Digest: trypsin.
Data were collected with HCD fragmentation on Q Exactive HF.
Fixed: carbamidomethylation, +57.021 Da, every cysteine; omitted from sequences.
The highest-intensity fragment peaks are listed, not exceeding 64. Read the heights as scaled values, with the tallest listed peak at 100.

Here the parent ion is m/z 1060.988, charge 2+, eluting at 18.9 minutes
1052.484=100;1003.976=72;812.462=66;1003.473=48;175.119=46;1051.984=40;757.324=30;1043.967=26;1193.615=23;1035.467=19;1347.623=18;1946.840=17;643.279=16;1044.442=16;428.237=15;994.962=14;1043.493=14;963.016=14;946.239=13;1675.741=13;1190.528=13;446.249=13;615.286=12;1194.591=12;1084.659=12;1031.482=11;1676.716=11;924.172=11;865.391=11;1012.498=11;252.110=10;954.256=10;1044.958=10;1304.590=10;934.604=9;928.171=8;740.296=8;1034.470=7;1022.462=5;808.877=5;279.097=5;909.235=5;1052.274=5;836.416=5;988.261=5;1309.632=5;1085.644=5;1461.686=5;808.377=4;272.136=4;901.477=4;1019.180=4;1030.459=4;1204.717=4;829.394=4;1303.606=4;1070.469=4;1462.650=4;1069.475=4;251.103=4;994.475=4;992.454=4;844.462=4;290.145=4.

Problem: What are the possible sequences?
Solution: DYLNHNPTNPHWADRDR - 99%

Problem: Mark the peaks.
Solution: y1 at 175.119; a2 at 251.103; int. NH at 252.110; y2-18 at 272.136; b2 at 279.097; y2 at 290.145; y3-18 at 428.237; y3 at 446.249; y5-17 at 615.286; b5 at 643.279; b6-17 at 740.296; b6 at 757.324; y13^2 at 808.377; y13^2 M+1 at 808.877; y14^2 at 865.391; y16-18^2 at 994.475; y16-17^2 at 994.962; y16^2 at 1003.473; y16^2 M+1 at 1003.976; y8-17 at 1035.467; p-18^2 at 1051.984; y8 at 1052.484; b9 at 1069.475; b11 at 1303.606; y11-17 at 1347.623; y12-17 at 1461.686; b14 at 1675.741; b16 at 1946.840

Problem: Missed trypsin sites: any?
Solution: The chain stayed uncut after R15, which makes 1.